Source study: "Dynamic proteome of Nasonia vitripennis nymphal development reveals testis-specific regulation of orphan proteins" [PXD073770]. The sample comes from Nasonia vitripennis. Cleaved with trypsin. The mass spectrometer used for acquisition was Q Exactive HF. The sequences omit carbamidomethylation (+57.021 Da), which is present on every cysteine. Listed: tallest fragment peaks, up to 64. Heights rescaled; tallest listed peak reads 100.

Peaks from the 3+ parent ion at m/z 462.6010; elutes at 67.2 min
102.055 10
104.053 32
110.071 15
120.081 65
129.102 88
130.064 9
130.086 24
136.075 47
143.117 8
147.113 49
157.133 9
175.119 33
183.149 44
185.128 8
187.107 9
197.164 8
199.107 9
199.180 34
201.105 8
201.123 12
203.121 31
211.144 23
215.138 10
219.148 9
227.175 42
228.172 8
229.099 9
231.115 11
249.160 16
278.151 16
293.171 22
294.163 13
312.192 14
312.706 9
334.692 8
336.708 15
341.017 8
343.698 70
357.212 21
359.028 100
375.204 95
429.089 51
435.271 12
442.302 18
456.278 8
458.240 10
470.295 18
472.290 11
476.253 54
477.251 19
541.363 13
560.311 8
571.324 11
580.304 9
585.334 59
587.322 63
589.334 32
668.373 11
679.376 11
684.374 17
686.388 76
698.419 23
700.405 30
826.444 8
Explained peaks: 104.053 (immonium M), 129.102 (y1-H2O+), 130.086 (y1-NH3+), 147.113 (y1+), 203.121 (a2+), 231.115 (b2+), 278.151 (y2+), 294.163 (b5++), 312.192 (PLT internal), 334.692 (y6-H2O++), 343.698 (y6++), 357.212 (KLD internal), 375.204 (y3+), 456.278 (VKLD internal), 458.240 (y4-H2O+), 470.295 (KLDI internal), 472.290 (b4+), 476.253 (y4+), 571.324 (y5-H2O+), 587.322 (b5+), 589.334 (y5+), 668.373 (y6-H2O+), 686.388 (y6+), 700.405 (b6+)
Best candidate: MVKLDIPLTPMK
Confidence in the match: 0.99
Molecular formula: C63H112N14O16S2
Monoisotopic mass: 1384.7822 Da
Precursor mass error: -0.8 ppm
Explained intensity: 48%
Bond coverage: 9 of 11
Order not fixed by the main ion series: M1-V2, K3-L4